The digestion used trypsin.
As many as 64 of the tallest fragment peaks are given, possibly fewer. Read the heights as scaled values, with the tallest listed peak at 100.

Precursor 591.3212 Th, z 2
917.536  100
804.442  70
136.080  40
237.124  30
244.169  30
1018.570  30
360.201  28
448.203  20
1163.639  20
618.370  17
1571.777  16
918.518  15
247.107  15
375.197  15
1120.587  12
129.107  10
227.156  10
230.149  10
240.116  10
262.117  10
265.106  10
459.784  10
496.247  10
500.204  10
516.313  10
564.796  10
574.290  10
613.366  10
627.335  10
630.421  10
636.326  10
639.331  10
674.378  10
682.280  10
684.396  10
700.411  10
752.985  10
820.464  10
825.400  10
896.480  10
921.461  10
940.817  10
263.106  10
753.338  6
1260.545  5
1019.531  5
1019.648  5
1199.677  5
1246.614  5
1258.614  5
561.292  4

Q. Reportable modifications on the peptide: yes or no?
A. No reportable modification.

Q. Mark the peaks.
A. y(2) at 244.169, y(5) at 618.370, y(6) at 804.442, y(7) at 917.536, y(8) at 1018.570, b(6) at 825.400, b(2)-H2O at 247.107, b(3)-H2O at 360.201, b(7)-NH3 at 921.461, a(2) at 237.124, internal WNF at 448.203, Y immonium at 136.080

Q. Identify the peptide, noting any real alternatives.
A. YTLWNFLPK 0.99